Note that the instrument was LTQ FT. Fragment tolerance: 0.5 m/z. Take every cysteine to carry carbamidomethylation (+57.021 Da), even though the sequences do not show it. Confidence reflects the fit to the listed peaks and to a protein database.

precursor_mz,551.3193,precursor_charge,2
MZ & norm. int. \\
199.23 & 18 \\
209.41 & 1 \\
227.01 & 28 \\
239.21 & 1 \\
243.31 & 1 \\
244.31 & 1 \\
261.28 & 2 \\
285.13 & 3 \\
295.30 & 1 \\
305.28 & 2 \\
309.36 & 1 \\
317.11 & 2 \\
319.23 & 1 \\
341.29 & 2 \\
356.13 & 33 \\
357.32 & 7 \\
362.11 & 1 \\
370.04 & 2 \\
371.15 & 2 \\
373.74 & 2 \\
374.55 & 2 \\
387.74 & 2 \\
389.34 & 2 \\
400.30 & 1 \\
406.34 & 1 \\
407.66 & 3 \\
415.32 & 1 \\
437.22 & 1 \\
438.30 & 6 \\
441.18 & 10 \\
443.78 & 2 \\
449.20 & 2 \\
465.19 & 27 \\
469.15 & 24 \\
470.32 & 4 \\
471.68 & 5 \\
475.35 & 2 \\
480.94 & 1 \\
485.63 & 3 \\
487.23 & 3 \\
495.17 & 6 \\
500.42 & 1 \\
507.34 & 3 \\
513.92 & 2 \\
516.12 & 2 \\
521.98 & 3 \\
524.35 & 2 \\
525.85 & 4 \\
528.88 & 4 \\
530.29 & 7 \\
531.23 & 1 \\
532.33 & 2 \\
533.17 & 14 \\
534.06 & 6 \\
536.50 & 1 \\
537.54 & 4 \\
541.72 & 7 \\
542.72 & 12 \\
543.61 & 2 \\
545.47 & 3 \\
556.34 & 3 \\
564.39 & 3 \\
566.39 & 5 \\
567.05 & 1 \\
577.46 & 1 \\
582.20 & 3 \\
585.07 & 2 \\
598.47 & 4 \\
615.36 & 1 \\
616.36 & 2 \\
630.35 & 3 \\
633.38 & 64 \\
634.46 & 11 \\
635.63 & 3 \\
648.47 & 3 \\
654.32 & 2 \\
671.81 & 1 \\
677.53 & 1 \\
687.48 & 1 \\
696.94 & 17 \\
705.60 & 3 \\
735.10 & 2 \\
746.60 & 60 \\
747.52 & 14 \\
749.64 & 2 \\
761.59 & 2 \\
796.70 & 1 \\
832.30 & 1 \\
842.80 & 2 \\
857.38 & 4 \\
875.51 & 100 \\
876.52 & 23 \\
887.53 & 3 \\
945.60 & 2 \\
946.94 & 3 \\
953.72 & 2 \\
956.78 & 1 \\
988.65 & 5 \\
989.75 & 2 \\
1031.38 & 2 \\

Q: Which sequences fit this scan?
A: IIELPFQNK - 90%

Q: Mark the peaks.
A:
199.23  a2
227.01  b2
356.13  b3
357.32  b3 M+1
469.15  b4
470.32  b4 M+1
566.39  b5
633.38  y5
634.46  y5 M+1
746.60  y6
747.52  y6 M+1
875.51  y7
876.52  y7 M+1
988.65  y8
989.75  y8 M+1

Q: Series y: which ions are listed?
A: y5, y6, y7 and y8.

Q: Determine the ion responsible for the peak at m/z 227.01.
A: The peak at m/z 227.01 belongs to b2, i.e. the first 2 residues (II), charge 1+.

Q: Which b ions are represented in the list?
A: b2, b3, b4 and b5.